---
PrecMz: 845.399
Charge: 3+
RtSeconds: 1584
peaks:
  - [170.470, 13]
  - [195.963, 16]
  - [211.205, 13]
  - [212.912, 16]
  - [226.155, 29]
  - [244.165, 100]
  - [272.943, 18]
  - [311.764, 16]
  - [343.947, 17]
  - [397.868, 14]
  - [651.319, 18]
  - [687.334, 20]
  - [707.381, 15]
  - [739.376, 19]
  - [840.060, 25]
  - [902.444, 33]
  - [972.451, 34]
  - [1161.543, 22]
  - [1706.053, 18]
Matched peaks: y2-H2O = 226.16, y2 = 244.17, b7 = 651.32, b14(2+) = 687.33, y6 = 739.38, y7 = 902.44, y9 = 1161.54
Ranked matches:
  GGVGKDHQIGTGHEMQYFYGQPK (prob. 0.60)
Measured neutral mass: 2533.175 Da

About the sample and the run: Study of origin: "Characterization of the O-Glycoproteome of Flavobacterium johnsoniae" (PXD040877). This one is from Flavobacterium johnsoniae UW101. Recorded for this sample: strain: UW101; extract: SDS-PAGE gel bands, trypsin digest. Cleaved with trypsin. Data were collected on Orbitrap Fusion Lumos.